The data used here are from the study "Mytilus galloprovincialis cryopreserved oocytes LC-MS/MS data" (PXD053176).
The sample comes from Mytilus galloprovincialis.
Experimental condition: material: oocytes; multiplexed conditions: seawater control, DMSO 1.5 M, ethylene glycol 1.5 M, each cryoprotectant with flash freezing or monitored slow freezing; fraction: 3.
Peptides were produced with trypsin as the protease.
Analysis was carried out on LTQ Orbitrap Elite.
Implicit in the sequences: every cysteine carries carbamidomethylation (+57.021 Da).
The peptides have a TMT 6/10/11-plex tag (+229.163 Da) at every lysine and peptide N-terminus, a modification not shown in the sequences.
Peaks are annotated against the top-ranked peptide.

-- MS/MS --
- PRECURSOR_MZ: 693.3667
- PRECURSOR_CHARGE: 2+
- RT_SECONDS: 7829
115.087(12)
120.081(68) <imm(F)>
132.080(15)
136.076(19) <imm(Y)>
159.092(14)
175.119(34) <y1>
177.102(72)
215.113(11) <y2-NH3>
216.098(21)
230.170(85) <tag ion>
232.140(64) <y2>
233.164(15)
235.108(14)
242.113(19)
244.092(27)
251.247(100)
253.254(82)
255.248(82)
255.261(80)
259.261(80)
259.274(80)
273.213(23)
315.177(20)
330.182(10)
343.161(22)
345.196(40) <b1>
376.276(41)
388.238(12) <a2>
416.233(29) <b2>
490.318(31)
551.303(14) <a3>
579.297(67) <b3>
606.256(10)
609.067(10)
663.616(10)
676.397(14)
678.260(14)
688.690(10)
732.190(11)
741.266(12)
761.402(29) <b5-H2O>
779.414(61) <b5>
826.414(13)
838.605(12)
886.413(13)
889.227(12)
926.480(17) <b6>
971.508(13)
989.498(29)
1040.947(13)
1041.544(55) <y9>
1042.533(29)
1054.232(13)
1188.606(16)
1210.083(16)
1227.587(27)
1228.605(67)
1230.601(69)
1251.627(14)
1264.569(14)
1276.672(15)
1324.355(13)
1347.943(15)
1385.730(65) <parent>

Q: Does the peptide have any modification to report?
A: The answer is no.

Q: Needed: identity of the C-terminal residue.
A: The residue is arginine (R).

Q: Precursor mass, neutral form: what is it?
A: Applying (m/z − 1.00728) × 2 yields 1384.719 Da.

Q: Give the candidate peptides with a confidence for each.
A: DAYLSFVEGR (prob. 99%)

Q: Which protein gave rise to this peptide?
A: Mitochondrial inner membrane protease ATP23 (MGAL_10B025349, A0A8B6HKL6), residues 252 to 261.